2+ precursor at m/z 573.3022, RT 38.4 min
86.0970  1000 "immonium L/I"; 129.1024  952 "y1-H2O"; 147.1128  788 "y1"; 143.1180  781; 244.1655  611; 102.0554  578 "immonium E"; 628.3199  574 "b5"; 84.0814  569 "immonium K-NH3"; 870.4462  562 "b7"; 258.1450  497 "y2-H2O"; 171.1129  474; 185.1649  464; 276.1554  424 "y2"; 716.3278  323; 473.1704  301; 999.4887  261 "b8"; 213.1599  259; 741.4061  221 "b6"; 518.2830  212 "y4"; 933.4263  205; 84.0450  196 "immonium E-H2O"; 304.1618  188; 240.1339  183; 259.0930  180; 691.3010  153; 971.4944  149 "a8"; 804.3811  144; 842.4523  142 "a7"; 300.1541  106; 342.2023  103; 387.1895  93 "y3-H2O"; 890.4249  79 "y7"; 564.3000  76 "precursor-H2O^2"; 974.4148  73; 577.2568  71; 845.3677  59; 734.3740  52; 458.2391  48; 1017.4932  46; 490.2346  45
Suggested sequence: VRWADLEEK, probability 99%
PTMs: none
Elemental formula: C51H80N14O16
Calculated mass: 1144.5877 Da
Error: +1.9 ppm
Explained intensity: 60%
Bonds covered: 5 of 8
Precursor neutral mass: 1144.590 Da
Residues the ladder does not order: V1-R2, W3-D5
Probable co-eluting peptide: GLEEPEMDPK, 2+, precursor 572.76. Ions: b2 171.1129, y2 244.1655, b3 300.1541, y4 490.2346, y6 716.3278, y7 845.3677, y8 974.4148

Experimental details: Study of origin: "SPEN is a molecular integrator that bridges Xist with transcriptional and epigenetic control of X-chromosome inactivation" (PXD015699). Sampled organism(s): Mus musculus. Sample conditions: material: nuclear extract; extract: GFP-trap immunoprecipitate. The digesting enzyme was trypsin. Instrument: Q Exactive HF-X (fragmentation by HCD).